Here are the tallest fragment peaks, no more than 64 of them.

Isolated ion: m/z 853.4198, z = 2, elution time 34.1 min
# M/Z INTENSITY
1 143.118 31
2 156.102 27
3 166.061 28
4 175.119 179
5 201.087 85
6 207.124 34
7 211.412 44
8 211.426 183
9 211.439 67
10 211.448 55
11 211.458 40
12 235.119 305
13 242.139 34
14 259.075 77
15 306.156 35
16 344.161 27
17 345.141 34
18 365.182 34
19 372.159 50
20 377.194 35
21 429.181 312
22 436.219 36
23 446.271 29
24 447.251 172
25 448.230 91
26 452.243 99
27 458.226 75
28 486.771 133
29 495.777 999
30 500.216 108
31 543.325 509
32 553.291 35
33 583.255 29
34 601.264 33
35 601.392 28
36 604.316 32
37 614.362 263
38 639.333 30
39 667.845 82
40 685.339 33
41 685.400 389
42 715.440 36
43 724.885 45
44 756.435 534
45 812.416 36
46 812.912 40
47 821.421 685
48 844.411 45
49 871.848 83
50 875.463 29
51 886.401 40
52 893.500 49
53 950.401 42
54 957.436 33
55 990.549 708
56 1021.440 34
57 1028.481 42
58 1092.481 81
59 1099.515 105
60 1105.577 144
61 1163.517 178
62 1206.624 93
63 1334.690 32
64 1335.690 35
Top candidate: (-17.03)-QM(+15.99)IGATDPHAAAPGTIR (almost certain)
Molecular formula: C72H116N22O24S; Neutral mass: 1704.825 Da; Residues whose order the peaks leave open: Q1-M2, G14-I16
Assigned peaks:
y(10) 2+: 495.777
y(10): 990.549
precursor-CH4SO 2+: 821.421
y(8): 756.435
y(5): 543.325
y(7): 685.400
b(4): 429.181
internal-PH: 235.119
y(6): 614.362
y(1): 175.119
b(12): 1163.517
y(9) 2+: 447.251
y(11): 1105.577
y(10)-H2O 2+: 486.771
b(5): 500.216
b(12)-CH4SO: 1099.515
y(12): 1206.624
internal-PHAAA: 448.230
y(14) 2+: 667.845
b(11): 1092.481
b(2): 259.075
b(3): 372.159
y(9): 893.500
precursor-H2O 2+: 844.411
b(11)-CH4SO: 1028.481
b(9): 950.401
b(9)-CH4SO: 886.401
b(5)-CH4SO: 436.219
internal-PHAA: 377.194
y(11) 2+: 553.291
internal-PHA: 306.156
y(14) M+1: 1335.690
internal-GATD: 345.141
internal-PH-CO: 207.124
b(10): 1021.440
b(4)-CH4SO: 365.182
b(6): 601.264
b(10)-CH4SO: 957.436
y(14): 1334.690
y(13) 2+: 639.333
b(6)-H2O: 583.255
y(4): 446.271
a(3): 344.161

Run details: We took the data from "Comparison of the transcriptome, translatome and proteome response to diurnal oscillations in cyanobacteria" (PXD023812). Origin (species): Synechocystis sp. PCC 6803 substr. GT-I. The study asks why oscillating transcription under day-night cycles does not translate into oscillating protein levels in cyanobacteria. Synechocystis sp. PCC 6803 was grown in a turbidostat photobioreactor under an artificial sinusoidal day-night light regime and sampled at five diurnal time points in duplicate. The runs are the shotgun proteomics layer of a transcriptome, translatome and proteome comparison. Sample conditions: strain: PCC 6803 substrain GT-I; material: cells; medium: BG-11; setting: turbidostat photobioreactor, artificial day-night light regime, 7% CO2. Digestion protease: trypsin. Acquisition details: instrument Q Exactive HF, fragmentation HCD.